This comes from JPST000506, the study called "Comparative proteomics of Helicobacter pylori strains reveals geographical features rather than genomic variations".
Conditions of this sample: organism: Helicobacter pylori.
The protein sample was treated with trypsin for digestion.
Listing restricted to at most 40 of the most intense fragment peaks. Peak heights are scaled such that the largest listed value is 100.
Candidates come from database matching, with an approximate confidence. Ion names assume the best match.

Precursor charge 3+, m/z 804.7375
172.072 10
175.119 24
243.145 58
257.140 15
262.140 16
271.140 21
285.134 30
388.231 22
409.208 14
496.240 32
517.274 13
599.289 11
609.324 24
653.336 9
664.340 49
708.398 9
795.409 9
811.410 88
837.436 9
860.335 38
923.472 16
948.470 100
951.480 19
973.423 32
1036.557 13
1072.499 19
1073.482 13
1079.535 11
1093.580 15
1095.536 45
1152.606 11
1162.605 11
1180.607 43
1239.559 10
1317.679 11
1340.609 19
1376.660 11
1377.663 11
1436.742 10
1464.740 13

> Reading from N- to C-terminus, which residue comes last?
Arginine (R)

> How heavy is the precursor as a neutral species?
Take the m/z, subtract 1.00728, multiply what remains by 3, and you get 2411.191 Da.

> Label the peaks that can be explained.
ion	m/z
b1	172.072
y1	175.119
a2	243.145
int. HF-CO	257.140
b2	271.140
int. HF	285.134
y3	388.231
y4	517.274
b5	599.289
y5	664.340
b7	795.409
y6	811.410
b8	923.472
y7	948.470
b9	1036.557
b10	1093.580
y8	1095.536
a11	1152.606
b11-H2O	1162.605
b11	1180.607
b12	1317.679
y11	1376.660
y11 iso1	1377.663
a13	1436.742
b13	1464.740

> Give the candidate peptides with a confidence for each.
[Carbamidomethyl]-NVGDRPVQIGSHFHFFEVNR (0.90)

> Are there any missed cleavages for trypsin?
The peptide contains none.

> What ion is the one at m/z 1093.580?
Ion b10 is the peak at m/z 1093.580: the first 10 residues (NVGDRPVQIG), charge 1+.

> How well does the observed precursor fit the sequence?
Using the theoretical m/z of 804.7367, one obtains an error of +1.0 ppm.